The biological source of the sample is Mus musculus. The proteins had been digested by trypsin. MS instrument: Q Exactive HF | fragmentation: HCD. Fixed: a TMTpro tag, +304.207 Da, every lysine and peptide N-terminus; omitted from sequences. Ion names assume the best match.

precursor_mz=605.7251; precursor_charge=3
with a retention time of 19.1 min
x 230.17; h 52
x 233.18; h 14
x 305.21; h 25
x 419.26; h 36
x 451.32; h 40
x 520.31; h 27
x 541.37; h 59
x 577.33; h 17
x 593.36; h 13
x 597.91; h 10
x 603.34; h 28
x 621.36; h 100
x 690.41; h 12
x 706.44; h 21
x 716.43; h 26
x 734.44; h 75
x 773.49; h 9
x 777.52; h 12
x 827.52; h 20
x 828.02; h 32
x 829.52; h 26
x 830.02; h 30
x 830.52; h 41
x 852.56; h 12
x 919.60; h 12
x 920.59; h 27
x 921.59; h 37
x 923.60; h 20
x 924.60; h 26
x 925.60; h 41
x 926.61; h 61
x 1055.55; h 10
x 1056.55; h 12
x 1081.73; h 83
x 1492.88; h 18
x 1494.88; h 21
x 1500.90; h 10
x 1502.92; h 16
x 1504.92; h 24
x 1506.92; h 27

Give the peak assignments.
y_1 = 451.32; y_4 = 1081.73; y_4^2+ = 541.37; y_5^2+ = 597.91; b_1 = 419.26; b_2 = 520.31; b_3 = 621.36; b_4 = 734.44; b_3-H2O = 603.34; b_4-H2O = 716.43; a_3 = 593.36; a_4 = 706.44; whole tag = 305.21

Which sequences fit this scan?
NTTIPTKK (prob. 99%)

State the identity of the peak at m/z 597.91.
The peak at m/z 597.91 is y_5^2+: the last 5 residues (IPTKK), charge 2+.

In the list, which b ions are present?
b1, b2, b3 and b4.

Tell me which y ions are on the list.
y1, y4 and y5.